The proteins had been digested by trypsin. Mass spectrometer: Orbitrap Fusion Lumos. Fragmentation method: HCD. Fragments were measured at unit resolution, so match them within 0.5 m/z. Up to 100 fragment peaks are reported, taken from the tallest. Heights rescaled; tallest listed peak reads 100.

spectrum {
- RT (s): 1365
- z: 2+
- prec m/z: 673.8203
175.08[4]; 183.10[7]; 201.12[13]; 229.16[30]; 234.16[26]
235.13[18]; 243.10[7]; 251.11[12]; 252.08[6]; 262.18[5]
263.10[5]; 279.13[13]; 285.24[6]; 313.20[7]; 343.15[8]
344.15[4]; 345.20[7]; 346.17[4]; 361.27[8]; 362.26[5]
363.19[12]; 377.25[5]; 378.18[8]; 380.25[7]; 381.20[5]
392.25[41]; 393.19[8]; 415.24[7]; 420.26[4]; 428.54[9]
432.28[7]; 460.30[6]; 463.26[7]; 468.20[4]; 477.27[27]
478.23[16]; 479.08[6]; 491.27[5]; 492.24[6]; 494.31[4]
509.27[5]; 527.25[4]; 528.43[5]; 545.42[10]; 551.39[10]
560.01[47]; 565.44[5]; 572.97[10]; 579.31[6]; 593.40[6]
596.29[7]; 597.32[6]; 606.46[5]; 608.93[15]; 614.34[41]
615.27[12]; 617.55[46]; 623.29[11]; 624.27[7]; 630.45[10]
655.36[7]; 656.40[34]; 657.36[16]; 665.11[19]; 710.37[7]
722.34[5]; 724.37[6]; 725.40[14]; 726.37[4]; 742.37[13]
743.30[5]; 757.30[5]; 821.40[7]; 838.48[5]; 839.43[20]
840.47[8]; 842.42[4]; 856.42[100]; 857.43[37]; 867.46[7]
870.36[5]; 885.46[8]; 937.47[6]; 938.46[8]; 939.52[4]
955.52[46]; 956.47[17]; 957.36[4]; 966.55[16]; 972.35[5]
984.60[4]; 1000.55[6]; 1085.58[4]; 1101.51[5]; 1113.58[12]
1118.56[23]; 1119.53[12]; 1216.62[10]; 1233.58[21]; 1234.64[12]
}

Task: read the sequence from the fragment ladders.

With a charge of 2+, the precursor at m/z 673.8203 amounts to 1345.626 Da as a neutral molecule.

y series, reading in from the C-terminus, initial value water plus a proton (19.018):
y2 234.16: +215.14 = a gap that fits K/Q + S, or N + T (order open)
y3 363.19: +129.03 = E
y4 477.27: +114.08 = N
y5 614.34: +137.07 = H
y6 742.37: +128.03 = K/Q
y7 856.42: +114.05 = N
y8 955.52: +99.10 = V
y9 1118.56: +163.04 = Y
y10 1233.58: +115.02 = D
Remaining mass between the last y ion and MH+: 113.05 = L/I

The b ladder begins at 1.007 (a proton) and is read from the N-terminus:
b2 229.16: +228.15 = a gap that fits D + L/I, or E + V, or M + P, or N + N (order open)
b3 392.25: +163.09 = Y
b4 491.27: +99.02 = V
b(n) 870.36: +379.09 = residues left unassigned
b(n) 984.60: +114.24 = N
b(n) 1113.58: +128.98 = E
From the final b ion to the full peptide (MH+, water subtracted): 215.04 = a gap that fits K/Q + S, or N + T (order open)

These singly charged ions give only part of the sequence: LDYVN(K/Q)HNE(215.14 Da). L = Leu or Ile.

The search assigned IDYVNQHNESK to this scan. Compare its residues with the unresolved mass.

215.14 = SK (calculated 215.127)
Peptide mass: 1345.626 Da (calculated).

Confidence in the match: confident
Explained peaks: 201.12 is a2, 229.16 is b2, 234.16 is y2, 345.20 is y3-18, 363.19 is y3, 392.25 is b3, 393.19 is b3+i, 460.30 is y4-17, 463.26 is a4, 477.27 is y4, 491.27 is b4, 560.01 is y9^2, 596.29 is y5-18, 614.34 is y5, 615.27 is y5+i, 617.55 is y10^2, 665.11 is p-18^2, 724.37 is y6-18, 725.40 is y6-17, 726.37 is y6-17+i, 742.37 is y6, 743.30 is y6+i, 838.48 is y7-18, 839.43 is y7-17, 840.47 is y7-17+i, 842.42 is a7, 856.42 is y7, 857.43 is y7+i, 870.36 is b7, 937.47 is y8-18, 938.46 is y8-17, 939.52 is y8-17+i, 955.52 is y8, 956.47 is y8+i, 966.55 is b8-18, 984.60 is b8, 1085.58 is a9, 1101.51 is y9-17, 1113.58 is b9, 1118.56 is y9, 1119.53 is y9+i, 1216.62 is y10-17, 1233.58 is y10, 1234.64 is y10+i